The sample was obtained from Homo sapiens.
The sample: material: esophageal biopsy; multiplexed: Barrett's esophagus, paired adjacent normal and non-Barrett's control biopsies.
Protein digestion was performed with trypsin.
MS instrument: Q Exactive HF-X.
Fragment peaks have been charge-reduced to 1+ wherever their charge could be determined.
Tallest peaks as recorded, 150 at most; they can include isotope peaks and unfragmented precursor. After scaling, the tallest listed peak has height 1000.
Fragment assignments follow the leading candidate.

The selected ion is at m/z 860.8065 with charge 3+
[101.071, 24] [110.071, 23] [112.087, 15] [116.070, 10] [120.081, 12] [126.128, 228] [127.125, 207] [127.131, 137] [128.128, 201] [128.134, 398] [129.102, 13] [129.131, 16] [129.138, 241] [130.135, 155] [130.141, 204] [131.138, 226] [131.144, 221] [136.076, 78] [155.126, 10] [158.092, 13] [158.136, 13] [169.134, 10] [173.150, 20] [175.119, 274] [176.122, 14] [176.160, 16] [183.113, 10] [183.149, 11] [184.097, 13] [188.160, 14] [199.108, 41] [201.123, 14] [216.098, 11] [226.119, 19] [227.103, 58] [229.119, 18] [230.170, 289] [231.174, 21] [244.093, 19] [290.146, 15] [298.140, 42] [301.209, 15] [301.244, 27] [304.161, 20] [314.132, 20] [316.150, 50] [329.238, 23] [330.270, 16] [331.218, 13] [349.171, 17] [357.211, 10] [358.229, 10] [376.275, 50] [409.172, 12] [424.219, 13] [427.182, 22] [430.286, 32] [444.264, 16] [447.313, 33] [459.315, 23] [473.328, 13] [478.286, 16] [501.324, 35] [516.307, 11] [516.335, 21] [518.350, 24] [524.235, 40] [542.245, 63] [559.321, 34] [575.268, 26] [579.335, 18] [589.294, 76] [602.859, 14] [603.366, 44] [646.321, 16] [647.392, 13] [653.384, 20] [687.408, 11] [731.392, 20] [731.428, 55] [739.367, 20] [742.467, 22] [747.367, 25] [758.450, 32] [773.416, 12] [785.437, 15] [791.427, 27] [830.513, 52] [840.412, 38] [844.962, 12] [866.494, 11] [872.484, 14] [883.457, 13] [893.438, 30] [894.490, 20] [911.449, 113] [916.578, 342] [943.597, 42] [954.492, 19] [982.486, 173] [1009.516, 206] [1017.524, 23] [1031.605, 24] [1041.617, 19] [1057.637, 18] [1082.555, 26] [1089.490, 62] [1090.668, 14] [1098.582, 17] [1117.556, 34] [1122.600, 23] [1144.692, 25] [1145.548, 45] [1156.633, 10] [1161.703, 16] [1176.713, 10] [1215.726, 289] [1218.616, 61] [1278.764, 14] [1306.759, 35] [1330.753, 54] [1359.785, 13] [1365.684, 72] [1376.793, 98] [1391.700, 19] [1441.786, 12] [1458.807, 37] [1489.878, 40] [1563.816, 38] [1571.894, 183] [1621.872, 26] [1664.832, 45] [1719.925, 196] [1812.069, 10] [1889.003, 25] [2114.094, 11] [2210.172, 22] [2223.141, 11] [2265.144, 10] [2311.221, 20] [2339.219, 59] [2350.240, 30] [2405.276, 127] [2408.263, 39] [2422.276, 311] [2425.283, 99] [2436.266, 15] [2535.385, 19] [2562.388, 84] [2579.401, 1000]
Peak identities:
y1 +R: 175.119
y2 +D: 290.146
y5 +GLV: 559.321
y6 +K(tmt): 916.578
y7 +D: 1031.605
y7++: 516.307
y8 +I: 1144.692
y9 +A: 1215.726
y10 +D: 1330.753
y11 +Q: 1458.807
y12 +I: 1571.894
y18: 2223.141
b2 +K(tmt)T: 459.315
b3 +G: 516.335
b4 +S: 603.366
b5 +Q: 731.428
b6 +Y: 894.490
b7 +D: 1009.516
b8 +I: 1122.600
b10 +QD: 1365.684
b13 +AID: 1664.832
y1-NH3: 158.092
y11-NH3: 1441.786
b5-H2O++: 357.211
a1: 330.270
a6: 866.494
imm. Q: 101.071
imm. R-NH3: 112.087
imm. Y: 136.076
cleaved tag: 230.170
reporter ion: 126.128
reporter ion: 127.125
reporter ion: 127.131
reporter ion: 128.128
reporter ion: 128.134
reporter ion: 129.131
reporter ion: 129.138
reporter ion: 130.135
reporter ion: 130.141
reporter ion: 131.138
reporter ion: 131.144
y1 isotope: 176.122
cleaved tag isotope: 231.174
Assignment: K(tmt)TGSQYDIQDAIDK(tmt)GLVDR
Confidence: 95%
Modified residues: a TMT 6/10/11-plex tag on K1 and a TMT 6/10/11-plex tag on K14
Elemental formula: C106[13C]8H188N28[15N]2O37
Precursor error: +0.6 ppm
Matched intensity: 50%
Cleavages seen: 16 of 18
Protein's organism: Homo sapiens
Measured neutral mass: 2579.398 Da
Order not fixed by the main ion series: G15-V17